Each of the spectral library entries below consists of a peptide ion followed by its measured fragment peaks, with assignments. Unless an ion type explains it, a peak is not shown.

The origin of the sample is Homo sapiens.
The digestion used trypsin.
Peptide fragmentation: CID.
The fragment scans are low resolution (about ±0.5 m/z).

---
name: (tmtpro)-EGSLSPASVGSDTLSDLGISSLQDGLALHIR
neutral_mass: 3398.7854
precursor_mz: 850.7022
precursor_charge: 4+
moz: [1135.07,778.44,1135.65,874.91,1106.58,691.41,760.43,1062.99,1125.59,1015.49,875.41,946.51,955.01,1184.58,1228.06,1005.00,790.07,1016.49,692.33,1132.58,761.31,1312.15,578.28,1033.47,673.32,904.44]
intensity: [100.0,88.0,67.0,29.8,24.0,20.0,18.3,17.6,15.1,14.9,14.8,14.7,12.4,11.2,10.5,8.8,8.3,7.2,6.8,6.2,6.0,5.8,5.4,5.3,5.1,4.5]
ion: ["y22++","b5","y10","y26+++","y21++","b4","b5-H2O","y20++","y22-H2O++","b8-H2O","b6","b7","y18++","y23++","y24++","y19++","y23+++","b8-H2O 13C","b4 13C","b9","b5-H2O 13C","y26++","b3","b8","b4-H2O","b16++"]
Conf.: very high

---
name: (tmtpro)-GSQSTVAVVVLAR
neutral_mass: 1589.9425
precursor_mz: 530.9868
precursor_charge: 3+
moz: [673.35,616.85,517.75,727.47,567.26,423.72,468.19,246.15,458.28,557.37,359.20,432.71,656.46,728.45,708.86,558.31,459.22,657.36,175.12,765.34]
intensity: [100.0,76.4,66.9,60.2,56.2,55.5,54.5,51.8,48.6,48.3,37.3,34.7,31.2,19.7,15.9,15.3,13.1,11.1,6.0,5.1]
ion: ["b11++","b10++","b8++","y7","b9++","b6-H2O++","b7++","y2","y4","y5","y3","b6++","y6","y7 13C","b12++","y5 13C","y4 13C","y6 13C","y1","b5"]
Conf.: very high

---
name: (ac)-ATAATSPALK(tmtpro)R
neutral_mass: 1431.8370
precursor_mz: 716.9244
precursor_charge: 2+
moz: [888.61,975.64,707.88,1076.71,268.12,357.12,1147.72,660.35,695.39,440.17,889.51,286.11,871.48,609.85,538.77,527.20,574.32,1258.77,1077.55,444.73,976.56,458.18,958.60,488.31,607.46,872.54,1130.61,1259.69,1059.66,1218.74,791.42]
intensity: [100.0,64.6,58.5,50.6,30.5,29.5,29.3,27.1,26.9,26.7,26.5,24.8,23.9,21.8,20.2,19.3,17.5,16.9,14.7,14.3,12.7,12.1,9.0,8.8,8.0,7.7,5.8,5.6,4.9,4.8,4.6]
ion: ["y5","y6","precursor-H2O++","y7","b3-H2O","b4","y8","y10++","b8-H2O","b5-H2O","y5 13C","b3","y5-NH3","y9++","y7++","b6-H2O","y8++","b10","y7 13C","y5++","y6 13C","b5","y6-NH3","y6++","y2","y5-NH3 13C","y8-NH3","b10 13C","y7-NH3","y9","y4"]
Conf.: very high

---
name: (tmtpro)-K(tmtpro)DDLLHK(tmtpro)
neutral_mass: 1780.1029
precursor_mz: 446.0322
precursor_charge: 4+
moz: [597.38,484.29,540.89,294.77,451.34,407.82,588.40,426.77,465.31,452.34,589.40]
intensity: [100.0,71.1,69.3,66.7,36.7,29.1,27.4,19.9,11.9,7.7,6.9]
ion: ["b5++","b3++","b4++","y2++","y1","y4++","y2","b2++","y5++","y1 13C","y2 13C"]
Conf.: very high